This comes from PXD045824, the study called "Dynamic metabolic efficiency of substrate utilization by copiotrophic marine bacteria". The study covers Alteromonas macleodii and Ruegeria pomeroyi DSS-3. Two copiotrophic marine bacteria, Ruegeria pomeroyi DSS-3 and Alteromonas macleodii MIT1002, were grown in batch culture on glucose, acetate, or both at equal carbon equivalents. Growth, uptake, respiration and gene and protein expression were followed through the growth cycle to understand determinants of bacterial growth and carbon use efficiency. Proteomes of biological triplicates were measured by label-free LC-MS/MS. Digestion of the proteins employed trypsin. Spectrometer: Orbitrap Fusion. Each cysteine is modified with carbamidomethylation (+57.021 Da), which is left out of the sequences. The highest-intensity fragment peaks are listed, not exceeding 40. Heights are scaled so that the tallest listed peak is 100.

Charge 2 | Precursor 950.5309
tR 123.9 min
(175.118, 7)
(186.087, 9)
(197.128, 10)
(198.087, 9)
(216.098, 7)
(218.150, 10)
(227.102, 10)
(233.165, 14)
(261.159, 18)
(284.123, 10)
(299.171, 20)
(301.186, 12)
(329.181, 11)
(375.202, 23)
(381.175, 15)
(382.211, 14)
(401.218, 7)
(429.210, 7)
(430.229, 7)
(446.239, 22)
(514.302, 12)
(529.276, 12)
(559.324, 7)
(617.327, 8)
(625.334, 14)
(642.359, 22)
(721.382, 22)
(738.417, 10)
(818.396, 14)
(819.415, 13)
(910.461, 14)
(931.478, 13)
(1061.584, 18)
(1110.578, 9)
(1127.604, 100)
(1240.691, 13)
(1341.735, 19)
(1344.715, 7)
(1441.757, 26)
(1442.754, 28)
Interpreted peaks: y2 +AK at 218.150; y6 at 617.327; y8 +SN at 818.396; y9 +I at 931.478; y11 +PV at 1127.604; y12 +I at 1240.691; y13 +T at 1341.735; b2 +FL at 261.159; b3 +N at 375.202; b4 +A at 446.239; b5 +L at 559.324; y11-NH3 at 1110.578; b4-NH3 at 429.210; b6-H2O at 642.359; a2 at 233.165; int(NA) at 186.087; int(PV) at 197.128; int(LNA) at 299.171
ID: FLNALTIPVISNNLGDAK, secure, 99%
Modified residues: none
Elemental formula: C86H142N22O26
Calculated monoisotopic mass: 1899.0466 Da
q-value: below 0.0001
Precursor neutral mass: 1899.047 Da
Residues whose order the peaks leave open: F1-L2, P8-V9, S11-N12, N13-D16, A17-K18
Probable second peptide in the scan: ASGIEPGPEPLLDYLEAK (2+), giving b3 at 216.098; b4 at 329.181; y9 at 1061.584; y13 at 1441.757